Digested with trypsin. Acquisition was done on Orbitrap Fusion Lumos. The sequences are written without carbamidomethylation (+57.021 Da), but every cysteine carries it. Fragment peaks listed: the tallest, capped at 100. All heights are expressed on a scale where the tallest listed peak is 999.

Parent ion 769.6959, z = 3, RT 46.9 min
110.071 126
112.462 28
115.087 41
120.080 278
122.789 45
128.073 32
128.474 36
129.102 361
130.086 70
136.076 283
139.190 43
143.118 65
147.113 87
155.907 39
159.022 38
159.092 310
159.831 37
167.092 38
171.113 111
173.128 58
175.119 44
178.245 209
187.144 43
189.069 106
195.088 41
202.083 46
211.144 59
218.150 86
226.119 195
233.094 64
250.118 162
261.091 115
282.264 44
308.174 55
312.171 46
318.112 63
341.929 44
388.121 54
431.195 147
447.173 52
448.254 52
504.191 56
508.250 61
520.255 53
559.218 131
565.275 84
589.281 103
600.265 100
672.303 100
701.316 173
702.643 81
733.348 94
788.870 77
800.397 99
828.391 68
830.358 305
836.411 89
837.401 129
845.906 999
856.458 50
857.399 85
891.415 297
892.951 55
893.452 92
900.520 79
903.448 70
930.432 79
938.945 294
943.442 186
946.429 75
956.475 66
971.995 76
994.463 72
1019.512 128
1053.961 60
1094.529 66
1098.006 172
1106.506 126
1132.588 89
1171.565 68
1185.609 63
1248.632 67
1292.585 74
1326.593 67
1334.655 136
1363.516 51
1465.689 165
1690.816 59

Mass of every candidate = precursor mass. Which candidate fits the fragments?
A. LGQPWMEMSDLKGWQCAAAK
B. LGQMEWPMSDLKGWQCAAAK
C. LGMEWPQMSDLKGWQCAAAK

Chosen: C (LGMEWPQMSDLKGWQCAAAK). b and y ion matches: 10 for A, 10 for B and 14 for C.

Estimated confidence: very strong, 99%
Labelled peaks: 129.102 y1-H2O+, 130.086 y1-NH3+, 143.118 a2+, 147.113 y1+, 159.092 imm W, 171.113 b2+, 218.150 y2+, 318.112 internal-GME, 431.195 b4+, 447.173 internal-MEW, 504.191 internal-GMEW, 520.255 y5+, 559.218 internal-PQMSD, 672.303 internal-PQMSDL, 733.348 y13++, 788.870 y14-NH3++, 837.401 y15-NH3++, 845.906 y15++, 891.415 y8+, 930.432 y16-NH3++, 938.945 y16++, 994.463 y17-H2O++, 1019.512 y9+, 1132.588 y10+, 1334.655 y12+, 1465.689 y13+, 1690.816 y15+